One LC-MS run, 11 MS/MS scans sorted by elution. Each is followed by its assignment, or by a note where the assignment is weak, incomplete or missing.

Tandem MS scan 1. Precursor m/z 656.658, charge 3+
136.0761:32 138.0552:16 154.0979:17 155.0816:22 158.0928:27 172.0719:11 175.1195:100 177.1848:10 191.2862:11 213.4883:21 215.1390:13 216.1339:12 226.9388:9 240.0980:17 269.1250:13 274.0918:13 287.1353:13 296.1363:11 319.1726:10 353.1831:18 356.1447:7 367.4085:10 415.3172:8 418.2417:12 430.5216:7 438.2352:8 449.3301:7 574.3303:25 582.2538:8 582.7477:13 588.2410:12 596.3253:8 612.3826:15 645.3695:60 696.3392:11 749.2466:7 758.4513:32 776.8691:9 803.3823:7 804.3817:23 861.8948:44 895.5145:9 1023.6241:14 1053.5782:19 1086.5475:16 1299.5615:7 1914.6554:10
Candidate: QASKC[Carbamidomethyl]DSHGTHLAGVVSGR selected as M+1, probability 99%
Formula: C79H131N29O28S; Theoretical neutral mass: 1965.9439 Da; Order taken from the database: Q1-S3, C5-H8, G9-T10, G14-V15, S17-G18
Assignments:
158.09 y1-NH3
175.12 y1
216.13 int. SK
269.13 b3-H2O
287.14 b3
296.14 int. HGT
319.17 y3
418.24 y4
574.33 y6
645.37 y7
758.45 y8
776.87 y15²⁺
895.51 y9
1053.58 y11

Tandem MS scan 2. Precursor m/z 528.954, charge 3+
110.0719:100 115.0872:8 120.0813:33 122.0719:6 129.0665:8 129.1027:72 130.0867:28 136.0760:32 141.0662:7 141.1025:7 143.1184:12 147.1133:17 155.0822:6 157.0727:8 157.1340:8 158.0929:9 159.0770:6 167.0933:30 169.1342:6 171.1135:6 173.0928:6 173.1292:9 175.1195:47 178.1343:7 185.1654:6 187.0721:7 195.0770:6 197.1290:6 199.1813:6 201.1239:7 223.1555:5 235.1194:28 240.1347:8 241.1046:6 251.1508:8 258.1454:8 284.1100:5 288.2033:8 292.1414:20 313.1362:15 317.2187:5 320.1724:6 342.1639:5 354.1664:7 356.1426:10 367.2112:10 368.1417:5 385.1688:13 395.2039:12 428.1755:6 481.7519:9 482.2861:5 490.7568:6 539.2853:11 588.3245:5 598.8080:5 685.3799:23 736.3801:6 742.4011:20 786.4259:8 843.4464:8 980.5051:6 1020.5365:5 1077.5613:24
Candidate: LGSLHPH[Carbamidomethyl]TPYHIR, probability 35%; LGSLHPHTPYH[Carbamidomethyl]IR, probability 35%
The site of the modification is ambiguous.
Assignments for the leading candidate:
110.07 immonium H
136.08 immonium Y
143.12 a2
158.09 y1-NH3
171.11 b2
175.12 y1
240.13 b3-H2O
258.15 b3
288.20 y2
395.20 int. GSLH
481.75 y7-H2O²⁺
490.76 y7²⁺
539.29 y8²⁺
588.32 y4
598.81 y9-H2O²⁺
685.38 y5
736.38 y12²⁺
786.43 y6
980.51 y7
1077.56 y8

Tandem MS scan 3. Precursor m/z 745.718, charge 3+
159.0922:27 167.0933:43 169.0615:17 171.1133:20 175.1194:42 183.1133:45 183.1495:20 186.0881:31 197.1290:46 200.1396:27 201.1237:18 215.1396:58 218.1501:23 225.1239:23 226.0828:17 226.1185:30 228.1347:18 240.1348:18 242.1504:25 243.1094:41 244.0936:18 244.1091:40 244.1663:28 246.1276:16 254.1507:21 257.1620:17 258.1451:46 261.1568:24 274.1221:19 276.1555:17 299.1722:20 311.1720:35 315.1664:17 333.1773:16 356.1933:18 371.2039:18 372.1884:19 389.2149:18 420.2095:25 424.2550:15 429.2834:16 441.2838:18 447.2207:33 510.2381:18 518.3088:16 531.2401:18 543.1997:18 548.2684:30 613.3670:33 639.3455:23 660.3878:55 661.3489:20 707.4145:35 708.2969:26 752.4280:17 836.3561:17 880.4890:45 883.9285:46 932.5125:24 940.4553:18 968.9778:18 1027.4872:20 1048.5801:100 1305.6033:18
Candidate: no reliable match

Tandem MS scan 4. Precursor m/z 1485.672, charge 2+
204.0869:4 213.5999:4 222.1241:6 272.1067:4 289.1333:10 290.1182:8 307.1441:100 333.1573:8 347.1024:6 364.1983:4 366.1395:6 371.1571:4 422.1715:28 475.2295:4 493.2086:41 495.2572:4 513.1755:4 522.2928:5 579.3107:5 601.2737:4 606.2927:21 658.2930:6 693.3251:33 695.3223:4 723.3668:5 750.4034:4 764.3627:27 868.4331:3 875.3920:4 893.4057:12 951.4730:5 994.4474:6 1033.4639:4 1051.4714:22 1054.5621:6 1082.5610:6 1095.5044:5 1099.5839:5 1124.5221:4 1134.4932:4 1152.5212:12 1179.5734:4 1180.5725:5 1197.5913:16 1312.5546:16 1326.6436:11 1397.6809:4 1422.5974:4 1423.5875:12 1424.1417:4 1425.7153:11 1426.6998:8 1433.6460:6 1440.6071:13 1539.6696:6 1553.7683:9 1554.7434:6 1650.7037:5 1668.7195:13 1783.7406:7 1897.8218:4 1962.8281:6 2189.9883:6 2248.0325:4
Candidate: AAFGQGSGPIM[Carbamidomethyl]LDEVQC[Carbamidomethyl]TGTEASLADC[Carbamidomethyl]K, probability 60%; AAFGQGSGPIMLD[Carbamidomethyl]EVQC[Carbamidomethyl]TGTEASLADC[Carbamidomethyl]K, probability 5%
The site of the modification is ambiguous.
Assignments for the leading candidate:
289.13 y2-H2O
290.12 y2-NH3
307.14 y2
333.16 int. FGQ
347.10 int. ADC[Carbamidomethyl]
422.17 y3
475.23 b5
493.21 y4
601.27 b7-H2O
606.29 y5
658.29 b8-H2O
693.33 y6
764.36 y7
868.43 b10-H2O
875.39 y8-H2O
893.41 y8
994.45 y9
1033.46 y10-H2O
1051.47 y10
1152.52 y11
1312.55 y12
1422.60 y13-H2O
1423.59 y13-NH3
1440.61 y13
1539.67 y14
1650.70 y15-H2O
1668.72 y15
1783.74 y16

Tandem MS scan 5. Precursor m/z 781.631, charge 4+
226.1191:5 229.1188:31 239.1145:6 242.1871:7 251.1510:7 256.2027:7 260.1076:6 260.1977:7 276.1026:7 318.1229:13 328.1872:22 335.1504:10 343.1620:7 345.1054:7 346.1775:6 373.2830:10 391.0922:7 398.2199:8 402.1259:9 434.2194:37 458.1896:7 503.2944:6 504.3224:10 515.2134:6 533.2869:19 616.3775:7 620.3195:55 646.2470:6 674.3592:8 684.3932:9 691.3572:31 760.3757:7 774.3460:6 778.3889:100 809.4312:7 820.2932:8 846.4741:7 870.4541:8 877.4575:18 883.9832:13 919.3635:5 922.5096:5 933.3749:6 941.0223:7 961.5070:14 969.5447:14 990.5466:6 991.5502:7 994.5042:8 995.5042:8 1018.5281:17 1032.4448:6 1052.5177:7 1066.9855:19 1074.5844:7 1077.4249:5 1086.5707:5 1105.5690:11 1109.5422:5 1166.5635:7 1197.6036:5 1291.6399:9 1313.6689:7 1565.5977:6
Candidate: VEVLKN[Deamidated]GEWGTVC[Carbamidomethyl]DDKWDLVSASVVC[Carbamidomethyl]R selected as M+1, probability 90%
Formula: C135H212N36O45S2; Theoretical neutral mass: 3121.4849 Da; Order taken from the database: V1-E2, L4-N6, G7-E8, W9-V12, C13-K16, C26-R27
Assignments:
229.12 b2
242.19 int. LK
260.11 int. VC[Carbamidomethyl]
318.12 y2-NH3
328.19 b3
335.15 y2
391.09 int. C[Carbamidomethyl]DD
434.22 y3
533.29 y4
620.32 y5
684.39 b6
691.36 y6
760.38 y7-H2O
778.39 y7
870.45 b8
877.46 y8
990.55 y9
991.55 y9 isotope
1066.99 b18²⁺
1105.57 y10
1291.64 y11
1313.67 b12

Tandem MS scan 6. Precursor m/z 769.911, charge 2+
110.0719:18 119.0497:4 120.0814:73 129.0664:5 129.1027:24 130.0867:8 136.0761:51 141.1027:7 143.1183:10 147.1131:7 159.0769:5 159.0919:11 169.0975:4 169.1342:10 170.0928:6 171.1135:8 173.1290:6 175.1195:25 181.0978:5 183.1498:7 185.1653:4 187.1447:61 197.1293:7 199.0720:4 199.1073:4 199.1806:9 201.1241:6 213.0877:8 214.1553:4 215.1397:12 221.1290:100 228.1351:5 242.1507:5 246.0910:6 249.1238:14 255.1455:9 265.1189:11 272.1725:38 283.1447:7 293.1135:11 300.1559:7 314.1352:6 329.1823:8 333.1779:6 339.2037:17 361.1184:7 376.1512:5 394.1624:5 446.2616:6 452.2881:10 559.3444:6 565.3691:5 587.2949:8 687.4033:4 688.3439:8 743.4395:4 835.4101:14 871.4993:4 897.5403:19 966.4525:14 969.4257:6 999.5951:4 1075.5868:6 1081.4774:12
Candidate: TFYETPLQLLE[Carbamidomethyl]K, probability 75%
Assignments:
120.08 immonium F
129.10 y1-H2O
130.09 y1-NH3
136.08 immonium Y
147.11 y1
221.13 a2
249.12 b2
333.18 y2
339.20 int. PLQ
376.15 int. YET-H2O
394.16 int. YET
446.26 y3
452.29 int. PLQL
559.34 y4
565.37 int. PLQLL
687.40 y5
897.54 y7

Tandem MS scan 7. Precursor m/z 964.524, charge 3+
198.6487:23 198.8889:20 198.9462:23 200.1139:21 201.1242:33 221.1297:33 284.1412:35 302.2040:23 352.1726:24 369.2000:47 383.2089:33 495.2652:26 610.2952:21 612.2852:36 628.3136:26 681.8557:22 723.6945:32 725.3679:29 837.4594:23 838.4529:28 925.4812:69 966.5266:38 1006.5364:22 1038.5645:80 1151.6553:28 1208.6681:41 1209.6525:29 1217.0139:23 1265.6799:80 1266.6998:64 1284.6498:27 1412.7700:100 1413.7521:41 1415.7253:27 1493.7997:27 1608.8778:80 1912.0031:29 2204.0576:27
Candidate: VPIPWVSGTSASTPVFGGILSLINEH[Carbamidomethyl]R, probability 40%
Assignments:
201.12 int. LS
284.14 int. PW
352.17 y2-NH3
369.20 y2
383.21 int. PWV
612.29 y4
725.37 y5
838.45 y6
925.48 y7
1006.54 b10-H2O
1038.56 y8
1151.66 y9
1208.67 y10
1265.68 y11
1412.77 y12
1493.80 y13-H2O
1608.88 y14

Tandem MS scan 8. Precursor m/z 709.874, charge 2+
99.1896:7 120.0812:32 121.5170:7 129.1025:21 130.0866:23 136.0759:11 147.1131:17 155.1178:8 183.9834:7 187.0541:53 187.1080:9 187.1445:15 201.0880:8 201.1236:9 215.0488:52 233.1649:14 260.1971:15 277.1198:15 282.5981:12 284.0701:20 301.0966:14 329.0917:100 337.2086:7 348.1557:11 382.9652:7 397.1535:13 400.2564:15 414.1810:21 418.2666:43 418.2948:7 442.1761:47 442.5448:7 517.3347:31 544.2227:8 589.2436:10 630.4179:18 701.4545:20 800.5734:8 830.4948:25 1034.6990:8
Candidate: C[Pyro-carbamidomethyl]ANLFEALVGTLK, probability 75%
Assignments:
120.08 immonium F
129.10 y1-H2O
130.09 y1-NH3
147.11 y1
187.05 a2
201.09 int. EA
215.05 b2
260.20 y2
277.12 int. FE
301.10 a3
329.09 b3
348.16 int. FEA
400.26 y4-H2O
414.18 a4
418.27 y4
442.18 b4
517.33 y5
589.24 b5
630.42 y6
701.45 y7
830.49 y8

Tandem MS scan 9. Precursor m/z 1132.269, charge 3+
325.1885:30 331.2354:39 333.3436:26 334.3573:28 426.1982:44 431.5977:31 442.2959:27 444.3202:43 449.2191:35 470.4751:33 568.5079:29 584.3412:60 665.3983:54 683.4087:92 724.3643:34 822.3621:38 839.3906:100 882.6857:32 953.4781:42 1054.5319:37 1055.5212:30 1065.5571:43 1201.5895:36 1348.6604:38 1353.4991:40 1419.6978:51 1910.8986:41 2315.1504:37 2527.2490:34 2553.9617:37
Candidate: VAATLQVPVNDLNADLIQVAFFTC[Carbamidomethyl]SFDLAIK selected as M+1, probability 80%
Assignments:
325.19 b4-H2O
331.24 y3
426.20 int. PVND
444.32 y4
584.34 b6
665.40 b7-H2O
683.41 b7
953.48 y8
1054.53 y9
1201.59 y10
1348.66 y11
1419.70 y12

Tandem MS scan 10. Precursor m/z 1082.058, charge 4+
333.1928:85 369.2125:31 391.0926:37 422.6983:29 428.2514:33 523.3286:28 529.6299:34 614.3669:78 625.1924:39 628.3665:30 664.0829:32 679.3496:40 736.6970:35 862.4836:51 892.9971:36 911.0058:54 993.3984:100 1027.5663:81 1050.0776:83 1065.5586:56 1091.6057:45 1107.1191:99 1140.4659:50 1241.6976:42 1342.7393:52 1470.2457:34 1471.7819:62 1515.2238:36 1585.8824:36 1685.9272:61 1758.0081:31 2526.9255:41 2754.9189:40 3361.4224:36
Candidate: LVFSSYPGTIFSC[Carbamidomethyl]DDFYILGSGLVTLETTIGNKNPALWK selected as M+1, probability 90%
Formula: C201H303N45O59S; Theoretical neutral mass: 4323.1813 Da; Order taken from the database: L1-I10, F11-L19, G20-L23, T25-L26, T29-I30, G31-N34, P35-L37, W38-K39
Assignments:
333.19 y2
369.21 int. PGTI
391.09 int. C[Carbamidomethyl]DD
614.37 y5
679.35 b6-H2O
893.00 y16²⁺
1027.57 y9
1050.08 y20²⁺
1065.56 b10
1241.70 y11
1342.74 y12
1471.78 y13
1685.93 y15

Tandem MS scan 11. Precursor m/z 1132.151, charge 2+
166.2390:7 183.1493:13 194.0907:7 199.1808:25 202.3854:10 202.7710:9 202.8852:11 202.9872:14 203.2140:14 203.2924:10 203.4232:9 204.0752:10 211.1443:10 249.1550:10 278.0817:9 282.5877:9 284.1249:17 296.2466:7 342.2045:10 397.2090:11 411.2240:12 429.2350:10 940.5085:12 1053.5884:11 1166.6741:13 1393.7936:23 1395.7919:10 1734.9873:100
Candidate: LIDSVPLMNLLLTLLSTSYR selected as M+1, probability 90%
Formula: C103H176N24O30S; Theoretical neutral mass: 2261.2705 Da; Order taken from the database: L1-D3, P6-M8, N9-L10, T13-R20
Assignments:
183.15 int. PL-CO
199.18 a2
211.14 int. PL
342.20 b3
411.22 b4-H2O
429.24 b4
940.51 y8
1053.59 y9
1166.67 y10
1393.79 y12
1734.99 y15

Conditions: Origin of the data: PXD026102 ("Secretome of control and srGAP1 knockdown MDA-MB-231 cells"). organism=Homo sapiens. The study asks how knockdown of the Rho GTPase-activating protein srGAP1 changes the proteins secreted by MDA-MB-231 breast cancer cells, in relation to metastasis. Conditioned media from control and srGAP1 shRNA knockdown cells were compared by label-free proteomics, with three biological replicates each measured in technical duplicate. Conditions of this sample: strain: MDA-MB-231; material: conditioned medium (secretome); health: breast cancer; time: 48 h conditioning. Enzyme used for proteolysis: trypsin. MS/MS acquired on Q Exactive HF.